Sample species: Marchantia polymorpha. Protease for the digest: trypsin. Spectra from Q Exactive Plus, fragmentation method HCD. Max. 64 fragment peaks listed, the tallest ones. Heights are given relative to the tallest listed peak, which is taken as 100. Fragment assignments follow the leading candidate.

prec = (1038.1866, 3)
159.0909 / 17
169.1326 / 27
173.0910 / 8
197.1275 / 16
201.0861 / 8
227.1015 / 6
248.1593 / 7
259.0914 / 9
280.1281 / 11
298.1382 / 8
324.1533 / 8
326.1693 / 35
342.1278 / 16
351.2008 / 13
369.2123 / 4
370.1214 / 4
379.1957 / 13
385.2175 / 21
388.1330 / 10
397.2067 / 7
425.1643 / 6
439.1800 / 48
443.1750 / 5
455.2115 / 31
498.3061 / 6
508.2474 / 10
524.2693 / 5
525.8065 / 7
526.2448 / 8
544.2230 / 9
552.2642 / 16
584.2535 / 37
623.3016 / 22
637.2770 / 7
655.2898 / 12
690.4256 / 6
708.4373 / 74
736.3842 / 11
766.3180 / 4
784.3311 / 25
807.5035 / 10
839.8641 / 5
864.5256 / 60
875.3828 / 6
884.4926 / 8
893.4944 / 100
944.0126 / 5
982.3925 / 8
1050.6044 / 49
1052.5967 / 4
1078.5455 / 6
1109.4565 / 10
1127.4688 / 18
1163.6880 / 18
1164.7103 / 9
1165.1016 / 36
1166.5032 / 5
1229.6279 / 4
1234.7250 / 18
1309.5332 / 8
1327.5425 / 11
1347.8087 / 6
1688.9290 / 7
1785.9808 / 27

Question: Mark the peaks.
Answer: y(2) 248.1593, y(3) 385.2175, y(4) 498.3061, y(6) 708.4373, y(7) 807.5035, y(8) 864.5256, y(9) 1050.6044, y(9)(2+) 525.8065, y(10) 1163.6880, y(11) 1234.7250, y(12) 1347.8087, y(15) 1688.9290, y(16) 1785.9808, y(16)(2+) 893.4944, y(17)(2+) 944.0126, y(21)(2+) 1165.1016, y(22)(2+) 1229.6279, b(2) 201.0861, b(3) 298.1382, b(4) 397.2067, b(5) 526.2448, b(6) 655.2898, b(7) 784.3311, b(12) 1327.5425, y(6)-18 690.4256, y(16)-18(2+) 884.4926, b(3)-18 280.1281, b(4)-18 379.1957, b(6)-18 637.2770, b(7)-18 766.3180, b(12)-18 1309.5332, a(2) 173.0910, a(4) 369.2123, internal PV-28 169.1326, internal PV 197.1275, internal EP 227.1015, internal EE 259.0914, internal PPE 324.1533, internal PVE 326.1693, internal PED 342.1278, internal EEE-18 370.1214, internal EEE 388.1330, internal PPED 439.1800, internal PEDT 443.1750, internal PVEE 455.2115, internal PEDTT 544.2230, internal PPEDI 552.2642, internal PVEEE 584.2535, internal PPEDIA 623.3016, imm. W 159.0909

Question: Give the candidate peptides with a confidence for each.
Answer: EAPVEEEPEDTTPPEDIALWGVPLLHTK, 0.99